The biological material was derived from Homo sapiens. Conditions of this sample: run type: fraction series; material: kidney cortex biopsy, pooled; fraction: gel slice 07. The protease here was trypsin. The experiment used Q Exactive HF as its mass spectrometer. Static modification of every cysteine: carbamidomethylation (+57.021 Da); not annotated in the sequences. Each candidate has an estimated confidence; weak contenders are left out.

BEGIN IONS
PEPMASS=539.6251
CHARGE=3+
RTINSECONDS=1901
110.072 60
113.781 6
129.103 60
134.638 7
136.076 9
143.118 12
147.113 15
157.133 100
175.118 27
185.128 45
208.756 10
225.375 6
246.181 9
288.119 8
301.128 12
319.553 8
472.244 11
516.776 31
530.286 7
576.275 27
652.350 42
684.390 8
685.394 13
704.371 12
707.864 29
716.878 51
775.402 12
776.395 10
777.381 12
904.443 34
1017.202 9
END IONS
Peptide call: ALESALKEAKENASR (confidence 99%)
Elemental formula: C67H117N21O25
Calculated monoisotopic mass: 1615.8529 Da
Mass error: +0.3 ppm
Intensity explained: 61%
Protein: Kinesin-1 heavy chain (KIF5B, P33176)
Position in protein: 876-890
Measured neutral mass: 1615.853 Da
Explained peaks: a2 157.133; y1 175.118; b2 185.128; ESA internal 288.119; b5 472.244; y9 2+ 516.776; y5 576.275; y12 2+ 652.350; y6 704.371; y13-H2O 2+ 707.864; y13 2+ 716.878; y7 775.402; y8 904.443